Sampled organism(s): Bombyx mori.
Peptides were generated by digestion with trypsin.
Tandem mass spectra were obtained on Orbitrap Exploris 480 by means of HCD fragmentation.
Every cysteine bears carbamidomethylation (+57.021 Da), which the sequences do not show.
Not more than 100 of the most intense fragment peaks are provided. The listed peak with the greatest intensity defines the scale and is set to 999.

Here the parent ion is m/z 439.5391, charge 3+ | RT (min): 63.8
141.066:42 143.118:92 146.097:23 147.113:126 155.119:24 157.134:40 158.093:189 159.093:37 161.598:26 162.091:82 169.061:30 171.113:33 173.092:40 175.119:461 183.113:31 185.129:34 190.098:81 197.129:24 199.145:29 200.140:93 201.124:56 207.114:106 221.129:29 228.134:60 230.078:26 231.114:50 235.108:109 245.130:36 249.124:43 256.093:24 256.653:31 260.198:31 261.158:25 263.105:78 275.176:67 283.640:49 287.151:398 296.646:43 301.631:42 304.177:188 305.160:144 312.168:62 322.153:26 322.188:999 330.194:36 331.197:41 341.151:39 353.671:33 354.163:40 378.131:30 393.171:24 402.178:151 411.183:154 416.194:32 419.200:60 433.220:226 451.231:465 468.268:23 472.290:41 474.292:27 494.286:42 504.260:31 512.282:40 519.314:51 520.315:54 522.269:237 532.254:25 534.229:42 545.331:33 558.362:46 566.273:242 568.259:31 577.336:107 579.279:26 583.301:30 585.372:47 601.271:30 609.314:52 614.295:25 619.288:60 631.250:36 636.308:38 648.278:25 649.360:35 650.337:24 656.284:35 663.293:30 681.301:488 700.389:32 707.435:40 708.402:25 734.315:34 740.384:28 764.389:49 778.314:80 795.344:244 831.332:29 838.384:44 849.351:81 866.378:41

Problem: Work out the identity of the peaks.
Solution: y1 +R = 175.119 | y2 +F = 322.188 | y2^2+ = 161.598 | y3 +E = 451.231 | y4 +A = 522.269 | y5 +N = 636.308 | b2 +FR = 304.177 | b4 +FD = 566.273 | b4^2+ = 283.640 | b5 +D = 681.301 | b5^2+ = 341.151 | b6 +N = 795.344 | b7 +A = 866.378 | y1-NH3 = 158.093 | y2-NH3 = 305.160 | y3-H2O = 433.220 | y4-H2O = 504.260 | y5-NH3 = 619.288 | y6-NH3 = 734.315 | b2-NH3 = 287.151 | b5-H2O = 663.293 | b6-NH3 = 778.314 | b7-NH3 = 849.351 | a7 = 838.384 | DN internal = 230.078 | FD-CO internal = 235.108 | FD internal = 263.105 | FDD internal = 378.131 | RFDD internal = 534.229

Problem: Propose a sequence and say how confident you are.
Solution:
* FRFDDNAEFR: confident, 98%

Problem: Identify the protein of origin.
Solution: Succinate--CoA ligase [ADP-forming] subunit beta, mitochondrial (A0A8R2M1B7), residues 263 to 272 (not unique: other genes encoding it, 2).

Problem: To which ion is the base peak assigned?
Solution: At m/z 322.188 the ion is y2, which denotes the last 2 residues (FR), charge 1+.

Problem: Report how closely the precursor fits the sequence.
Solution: The expected m/z is 439.5388, making the error +0.7 ppm.